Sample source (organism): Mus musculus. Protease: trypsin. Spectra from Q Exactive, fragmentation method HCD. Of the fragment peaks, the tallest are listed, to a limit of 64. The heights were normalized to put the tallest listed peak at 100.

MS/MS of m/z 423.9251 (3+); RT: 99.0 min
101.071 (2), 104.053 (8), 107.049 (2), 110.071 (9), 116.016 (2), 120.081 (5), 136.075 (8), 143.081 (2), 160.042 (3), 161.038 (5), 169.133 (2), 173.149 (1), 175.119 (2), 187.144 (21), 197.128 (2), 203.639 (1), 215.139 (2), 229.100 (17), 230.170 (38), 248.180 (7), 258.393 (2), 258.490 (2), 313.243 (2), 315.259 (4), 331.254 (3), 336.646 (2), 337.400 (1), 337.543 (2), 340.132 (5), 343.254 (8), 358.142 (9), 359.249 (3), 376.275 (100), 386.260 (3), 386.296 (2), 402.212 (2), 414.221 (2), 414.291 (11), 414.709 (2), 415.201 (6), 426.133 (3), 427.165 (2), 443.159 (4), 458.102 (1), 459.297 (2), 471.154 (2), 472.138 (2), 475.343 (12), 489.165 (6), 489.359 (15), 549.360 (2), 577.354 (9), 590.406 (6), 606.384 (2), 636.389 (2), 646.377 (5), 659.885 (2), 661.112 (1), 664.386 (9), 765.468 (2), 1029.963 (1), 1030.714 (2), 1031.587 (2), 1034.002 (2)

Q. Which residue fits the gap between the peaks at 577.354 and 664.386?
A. The gap amounts to 87.032; the matching residue is serine (S) at residue mass 87.032.

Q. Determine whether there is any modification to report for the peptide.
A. Yes, specifically a TMT 6/10/11-plex tag on the N-terminus and a TMT 6/10/11-plex tag on K7.

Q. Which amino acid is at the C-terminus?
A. Residue: lysine (K).

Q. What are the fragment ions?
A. 376.275 y1, 475.343 y2, 606.384 y3, 343.254 b1, 414.291 b2, 577.354 b3, 664.386 b4, 359.249 y1-NH3, 646.377 b4-H2O, 315.259 a1, 386.296 a2, 549.360 a3, 636.389 a4, 104.053 imm M, 136.075 imm Y, 230.170 whole tag

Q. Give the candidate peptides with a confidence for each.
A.
* [+229.1629]-IAYSMVK[+229.1629] [99%]

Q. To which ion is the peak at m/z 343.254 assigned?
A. The peak at m/z 343.254 is b1: the first residue (I), charge 1+.

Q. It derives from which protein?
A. Mitochondrial inner membrane m-AAA protease component paraplegin (Spg7, Q3ULF4), residues 657 to 663.

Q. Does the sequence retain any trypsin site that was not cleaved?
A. Zero missed sites.